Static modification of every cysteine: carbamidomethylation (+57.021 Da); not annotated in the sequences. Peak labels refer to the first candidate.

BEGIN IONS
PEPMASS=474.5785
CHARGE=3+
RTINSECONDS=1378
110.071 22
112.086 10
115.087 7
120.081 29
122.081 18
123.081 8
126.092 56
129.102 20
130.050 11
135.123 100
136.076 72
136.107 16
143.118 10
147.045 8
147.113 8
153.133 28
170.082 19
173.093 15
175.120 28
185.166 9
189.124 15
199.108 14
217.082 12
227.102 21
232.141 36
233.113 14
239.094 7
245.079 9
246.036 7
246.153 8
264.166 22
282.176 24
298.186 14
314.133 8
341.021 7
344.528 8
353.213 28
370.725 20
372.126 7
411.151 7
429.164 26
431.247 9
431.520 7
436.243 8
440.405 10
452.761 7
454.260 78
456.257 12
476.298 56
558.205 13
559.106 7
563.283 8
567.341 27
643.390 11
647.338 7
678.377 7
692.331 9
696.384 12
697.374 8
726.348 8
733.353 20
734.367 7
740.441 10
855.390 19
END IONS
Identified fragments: 153.133 (y1) | 282.176 (y2) | 353.213 (y3) | 454.260 (y4) | 567.341 (y5) | 696.384 (y6) | 298.186 (b2) | 855.390 (b7) | 135.123 (y1-H2O) | 136.107 (y1-NH3) | 264.166 (y2-H2O) | 678.377 (y6-H2O) | 314.133 (internal PES) | 429.164 (internal PESD) | 558.205 (internal PESDE) | 136.076 (Y immonium)
Peptide: YK[+6.0201]PESDELTAEK[+6.0201], near certain, 99%
PTMs: a heavy SILAC label on K2 and a heavy SILAC label on K12; Molecular formula: C49[13C]12H96N14O24; Precursor mass error: +0.9 ppm; Share of listed intensity explained: 42%; From protein: Protein disulfide-isomerase (P4hb, P09103); Protein positions: 329-340; Observed mass: 1420.714 Da

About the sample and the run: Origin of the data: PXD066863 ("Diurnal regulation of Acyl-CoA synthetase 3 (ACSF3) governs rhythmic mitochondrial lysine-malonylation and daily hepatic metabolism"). Source species: Mus musculus. The proteins had been digested by trypsin. These are HCD spectra acquired on Orbitrap Exploris 480.